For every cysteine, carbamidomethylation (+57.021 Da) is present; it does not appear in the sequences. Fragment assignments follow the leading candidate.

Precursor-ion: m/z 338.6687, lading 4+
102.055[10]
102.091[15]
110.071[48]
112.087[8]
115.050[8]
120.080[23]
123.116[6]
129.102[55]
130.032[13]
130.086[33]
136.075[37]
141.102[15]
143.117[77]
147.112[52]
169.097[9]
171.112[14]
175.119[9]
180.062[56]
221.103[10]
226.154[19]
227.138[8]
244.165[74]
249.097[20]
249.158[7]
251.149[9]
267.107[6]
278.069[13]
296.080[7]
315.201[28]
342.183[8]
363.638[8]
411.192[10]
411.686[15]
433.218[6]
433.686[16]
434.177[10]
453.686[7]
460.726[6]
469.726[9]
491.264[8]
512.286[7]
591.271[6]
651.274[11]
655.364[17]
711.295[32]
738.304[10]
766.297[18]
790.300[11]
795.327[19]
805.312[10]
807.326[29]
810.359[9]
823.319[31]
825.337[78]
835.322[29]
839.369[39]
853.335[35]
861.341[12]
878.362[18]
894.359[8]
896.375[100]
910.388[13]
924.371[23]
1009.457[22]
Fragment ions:
y(1): 147.112
y(2): 244.165
y(3): 315.201
y(13)^2+: 591.271
b(2): 171.112
b(9): 766.297
b(10): 853.335
b(11): 924.371
y(1)-H2O: 129.102
y(1)-NH3: 130.086
y(2)-H2O: 226.154
y(2)-NH3: 227.138
b(10)-H2O: 835.322
a(2): 143.117
a(9): 738.304
a(10): 825.337
a(11): 896.375
Call: AVGGEVGASSALAPK with a calcium ion in place of two protons (+37.947 Da) (unlocalised), fairly high
Neutral mass: 1350.646 Da

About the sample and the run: Source species: Saccharomycopsis capsularis. The protein sample was treated with trypsin for digestion. The instrument was Q Exactive. Note that fragments of known charge are reported as if singly charged.